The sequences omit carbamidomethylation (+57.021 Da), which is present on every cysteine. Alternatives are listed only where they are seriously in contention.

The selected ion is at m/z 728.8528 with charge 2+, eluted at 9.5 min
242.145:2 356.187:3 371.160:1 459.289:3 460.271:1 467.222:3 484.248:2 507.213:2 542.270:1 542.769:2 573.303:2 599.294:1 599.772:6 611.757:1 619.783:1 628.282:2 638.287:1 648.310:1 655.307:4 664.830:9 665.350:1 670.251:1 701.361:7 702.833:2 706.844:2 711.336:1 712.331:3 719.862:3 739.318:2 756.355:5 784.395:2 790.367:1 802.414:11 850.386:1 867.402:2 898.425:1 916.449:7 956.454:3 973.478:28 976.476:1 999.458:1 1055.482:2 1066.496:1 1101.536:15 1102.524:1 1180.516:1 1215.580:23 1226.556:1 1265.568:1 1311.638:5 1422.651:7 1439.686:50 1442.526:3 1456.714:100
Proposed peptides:
* GAINQGNTQNGNIR	99%
PTMs: none
Elemental formula: C57H97N23O22
Precursor error: -18.4 ppm
Cleavages seen: 9 of 13
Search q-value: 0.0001
Source protein: Mitochondrial glyco protein (PDIGIT_LOCUS12127, A0A9W4XSG3)
Position in protein: 162-175
Taxon: Periconia digitata
Precursor neutral mass: 1455.691 Da
Residues whose order the peaks leave open: G1-A2, N10-G11, N12-R14
Assignments:
mz,ion
242.15,b3
356.19,b4
467.22,b5-NH3
484.25,b5
542.27,y10-H2O 2+
573.30,y5
599.29,y11-H2O 2+
599.77,y11-NH3 2+
638.29,b7-NH3
655.31,b7
664.83,y12 2+
701.36,y6
719.86,parent-H2O 2+
739.32,b8-NH3
756.36,b8
784.40,y7-H2O
802.41,y7
867.40,b9-NH3
898.43,y8-H2O
916.45,y8
956.45,y9-NH3
973.48,y9
1055.48,b11
1101.54,y10
1215.58,y11
1265.57,b13-NH3
1311.64,y12-NH3
1456.71,parent

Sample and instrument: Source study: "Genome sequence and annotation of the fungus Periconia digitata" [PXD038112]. This sample is of Periconia digitata origin. The sample: strain: Y3 (CNCM I-4278); material: mycelium. The sample was digested using trypsin. Instrument used: timsTOF Pro.